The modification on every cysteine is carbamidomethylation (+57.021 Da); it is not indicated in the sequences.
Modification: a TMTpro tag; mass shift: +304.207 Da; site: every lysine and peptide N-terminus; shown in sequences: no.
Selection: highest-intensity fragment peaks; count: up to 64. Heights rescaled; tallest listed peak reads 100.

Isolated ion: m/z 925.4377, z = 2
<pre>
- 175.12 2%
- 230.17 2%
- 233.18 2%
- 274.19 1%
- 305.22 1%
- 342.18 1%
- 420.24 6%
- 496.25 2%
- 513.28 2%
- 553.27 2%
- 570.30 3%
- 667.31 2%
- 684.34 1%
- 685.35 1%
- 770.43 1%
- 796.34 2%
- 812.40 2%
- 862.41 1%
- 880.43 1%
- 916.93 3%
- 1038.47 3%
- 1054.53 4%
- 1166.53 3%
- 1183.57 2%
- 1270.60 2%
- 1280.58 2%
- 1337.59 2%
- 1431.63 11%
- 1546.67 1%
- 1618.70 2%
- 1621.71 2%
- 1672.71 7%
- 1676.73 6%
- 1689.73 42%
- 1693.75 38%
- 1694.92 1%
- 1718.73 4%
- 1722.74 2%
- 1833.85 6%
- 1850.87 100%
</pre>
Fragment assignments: 175.12: y1, 305.22: intact tag, 342.18: y3-NH3, 420.24: b1, 496.25: y5-NH3, 513.28: y5, 553.27: y6-NH3, 570.30: y6, 684.34: y7, 796.34: b4, 812.40: y8, 916.93: parent-NH3^2+, 1038.47: b6, 1054.53: y10, 1166.53: b7, 1183.57: y11, 1270.60: y12, 1280.58: b8, 1337.59: b9
Peptide: DCSEEIQNGPGPSR
ID confidence: 0.99
Lower-ranked matches: none close
Modifications: only the fixed ones
Formula: C68[13C]7H121N21[15N]2O29S
Calculated monoisotopic mass: 1848.8597 Da
Error: +0.6 ppm
Share of listed intensity explained: 16%
Bonds covered: 9 of 13
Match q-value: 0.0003
Residues whose order the peaks leave open: E5-I6, P10-S13

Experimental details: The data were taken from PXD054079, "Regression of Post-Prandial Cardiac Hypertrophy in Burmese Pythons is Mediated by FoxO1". Sample from Python bivittatus. Recorded for this sample: material: heart ventricle tissue; mixed: pooled feeding timepoints (TMT multiplex). Digestion was done with trypsin. Instrument of acquisition: Q Exactive HF-X. Multiply charged fragments may be listed at their singly charged m/z, since the data were charge-deconvoluted.